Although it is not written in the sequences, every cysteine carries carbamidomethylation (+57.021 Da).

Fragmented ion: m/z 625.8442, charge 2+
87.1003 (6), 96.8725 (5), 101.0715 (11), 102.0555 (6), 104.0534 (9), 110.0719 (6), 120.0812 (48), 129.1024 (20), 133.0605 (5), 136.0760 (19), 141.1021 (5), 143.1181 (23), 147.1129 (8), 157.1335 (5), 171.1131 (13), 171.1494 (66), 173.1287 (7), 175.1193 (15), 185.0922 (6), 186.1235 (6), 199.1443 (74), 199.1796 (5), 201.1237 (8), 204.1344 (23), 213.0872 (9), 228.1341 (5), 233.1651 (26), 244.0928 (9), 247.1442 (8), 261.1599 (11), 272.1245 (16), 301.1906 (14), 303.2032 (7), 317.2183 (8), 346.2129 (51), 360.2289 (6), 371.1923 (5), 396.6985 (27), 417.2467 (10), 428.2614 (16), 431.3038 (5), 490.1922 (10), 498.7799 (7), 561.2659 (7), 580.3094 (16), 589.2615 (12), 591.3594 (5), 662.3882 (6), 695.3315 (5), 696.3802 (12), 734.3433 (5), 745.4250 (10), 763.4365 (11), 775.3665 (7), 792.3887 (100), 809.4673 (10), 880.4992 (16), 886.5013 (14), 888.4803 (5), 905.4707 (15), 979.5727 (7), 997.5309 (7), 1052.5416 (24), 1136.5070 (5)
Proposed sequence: unassigned

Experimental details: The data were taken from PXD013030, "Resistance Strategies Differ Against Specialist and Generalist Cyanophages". Sample conditions: organism: Synechococcus; treatment: cyanophage infection. The proteins underwent trypsin digestion. Instrument used: Q Exactive. Fragmentation used: HCD.